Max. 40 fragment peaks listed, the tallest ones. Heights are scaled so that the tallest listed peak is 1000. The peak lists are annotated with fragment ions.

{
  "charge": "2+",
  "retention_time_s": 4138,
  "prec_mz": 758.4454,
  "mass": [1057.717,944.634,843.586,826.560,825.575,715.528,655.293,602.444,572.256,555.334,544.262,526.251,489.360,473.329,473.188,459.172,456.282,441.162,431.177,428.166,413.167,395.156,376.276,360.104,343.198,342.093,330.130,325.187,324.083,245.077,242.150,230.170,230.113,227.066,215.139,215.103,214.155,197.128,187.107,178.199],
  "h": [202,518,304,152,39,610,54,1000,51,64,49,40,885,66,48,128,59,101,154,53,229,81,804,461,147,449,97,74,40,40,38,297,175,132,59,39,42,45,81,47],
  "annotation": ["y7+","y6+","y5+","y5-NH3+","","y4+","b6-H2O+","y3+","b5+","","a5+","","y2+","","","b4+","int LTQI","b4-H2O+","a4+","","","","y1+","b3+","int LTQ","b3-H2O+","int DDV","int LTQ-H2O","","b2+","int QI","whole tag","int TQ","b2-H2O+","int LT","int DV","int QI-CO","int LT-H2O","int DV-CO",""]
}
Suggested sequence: EDDVLTQIILK(+229.16) [99%]
PTMs: a TMT 6/10/11-plex tag on K11; Chemical formula: C65[13C]4H119N14[15N]O22; Error: +0.3 ppm; Intensity explained: 91%; Cleavages seen: 9 of 10; Organism: Mus musculus; Measured neutral mass: 1514.876 Da

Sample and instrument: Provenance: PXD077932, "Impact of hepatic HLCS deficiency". Organism of origin: Mus musculus. Recorded for this sample: run type: fraction series; material: liver; genotype: Hlcs floxed; time: 24 h fasted; tmt mix: eGFP-injected control and iCre-injected Hlcs liver knockout; fraction: 14. The protein sample was treated with trypsin for digestion. Acquisition: HCD on Orbitrap Fusion Lumos.